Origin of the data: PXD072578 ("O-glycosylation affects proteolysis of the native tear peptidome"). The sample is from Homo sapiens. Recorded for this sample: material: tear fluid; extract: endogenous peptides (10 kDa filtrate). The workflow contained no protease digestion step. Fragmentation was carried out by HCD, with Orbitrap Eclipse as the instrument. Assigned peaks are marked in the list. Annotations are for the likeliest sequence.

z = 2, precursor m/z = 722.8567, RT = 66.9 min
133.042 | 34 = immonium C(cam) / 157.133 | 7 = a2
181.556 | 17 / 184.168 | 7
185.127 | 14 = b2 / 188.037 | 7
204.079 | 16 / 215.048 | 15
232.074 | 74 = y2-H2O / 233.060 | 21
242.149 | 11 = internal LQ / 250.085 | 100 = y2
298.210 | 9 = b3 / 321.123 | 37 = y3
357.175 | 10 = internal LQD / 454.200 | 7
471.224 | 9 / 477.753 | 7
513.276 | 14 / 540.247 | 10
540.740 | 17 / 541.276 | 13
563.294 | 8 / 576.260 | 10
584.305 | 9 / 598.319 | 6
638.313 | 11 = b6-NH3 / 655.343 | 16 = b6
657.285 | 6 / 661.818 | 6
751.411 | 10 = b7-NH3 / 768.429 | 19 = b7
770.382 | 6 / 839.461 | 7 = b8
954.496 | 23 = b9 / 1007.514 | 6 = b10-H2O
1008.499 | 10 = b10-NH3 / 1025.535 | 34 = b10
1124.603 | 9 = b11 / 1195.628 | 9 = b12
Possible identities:
- ALLQDNIADAVAC[+57.0215]A: confident, 99%
PTMs: carbamidomethylation on C13
Error: -2.7 ppm
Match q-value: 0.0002
Protein: Lysozyme C (LYZ, P61626)
Residues: 101-114
Observed mass: 1443.699 Da